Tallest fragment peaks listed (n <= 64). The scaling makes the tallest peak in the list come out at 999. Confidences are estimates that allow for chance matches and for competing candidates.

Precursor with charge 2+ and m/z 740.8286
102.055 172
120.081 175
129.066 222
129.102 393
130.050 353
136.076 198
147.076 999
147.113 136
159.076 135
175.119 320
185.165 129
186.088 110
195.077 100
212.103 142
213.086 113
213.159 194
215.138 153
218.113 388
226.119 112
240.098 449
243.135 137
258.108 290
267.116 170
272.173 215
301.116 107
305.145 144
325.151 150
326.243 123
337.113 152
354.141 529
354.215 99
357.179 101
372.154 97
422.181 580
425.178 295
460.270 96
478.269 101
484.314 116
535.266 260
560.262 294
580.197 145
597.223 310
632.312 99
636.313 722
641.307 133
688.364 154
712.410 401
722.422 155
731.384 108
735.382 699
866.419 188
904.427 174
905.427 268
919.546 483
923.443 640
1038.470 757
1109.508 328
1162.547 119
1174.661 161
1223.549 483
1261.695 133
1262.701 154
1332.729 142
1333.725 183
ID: EQNADGMVTISC(cam)R
Certainty: 0.99
Alternatives: none
PTMs: carbamidomethylation on C12 | Chemical formula: C57H97N19O23S2 | Monoisotopic mass: 1479.6446 Da | Precursor mass error: -1.3 ppm | Explained intensity: 48% | Bonds covered: 10 of 12 | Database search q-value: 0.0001 | Neutral mass: 1479.643 Da
Peak labels:
102.055 172 a1
120.081 175 ?
129.066 222 ?
129.102 393 ?
130.050 353 ?
136.076 198 ?
147.076 999 ?
147.113 136 ?
159.076 135 ?
175.119 320 y1
185.165 129 ?
186.088 110 internal NA
195.077 100 ?
212.103 142 ?
213.086 113 ?
213.159 194 ?
215.138 153 internal TI
218.113 388 ?
226.119 112 ?
240.098 449 b2-H2O
243.135 137 ?
258.108 290 b2
267.116 170 ?
272.173 215 ?
301.116 107 internal NAD
305.145 144 ?
325.151 150 ?
326.243 123 ?
337.113 152 ?
354.141 529 b3-H2O
354.215 99 ?
357.179 101 ?
372.154 97 b3
422.181 580 y3
425.178 295 b4-H2O
460.270 96 ?
478.269 101 ?
484.314 116 ?
535.266 260 y4
560.262 294 ?
580.197 145 ?
597.223 310 b6-H2O
632.312 99 ?
636.313 722 y5
641.307 133 ?
688.364 154 ?
712.410 401 ?
722.422 155 ?
731.384 108 ?
735.382 699 y6
866.419 188 y7
904.427 174 ?
905.427 268 y8-H2O
919.546 483 ?
923.443 640 y8
1038.470 757 y9
1109.508 328 y10
1162.547 119 ?
1174.661 161 ?
1223.549 483 y11
1261.695 133 ?
1262.701 154 ?
1332.729 142 ?
1333.725 183 ?

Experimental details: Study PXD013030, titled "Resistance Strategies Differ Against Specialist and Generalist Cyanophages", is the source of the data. Conditions of this sample: organism: Synechococcus; treatment: cyanophage infection. Enzymatic digestion was performed using trypsin. Run on Q Exactive, fragmented with HCD.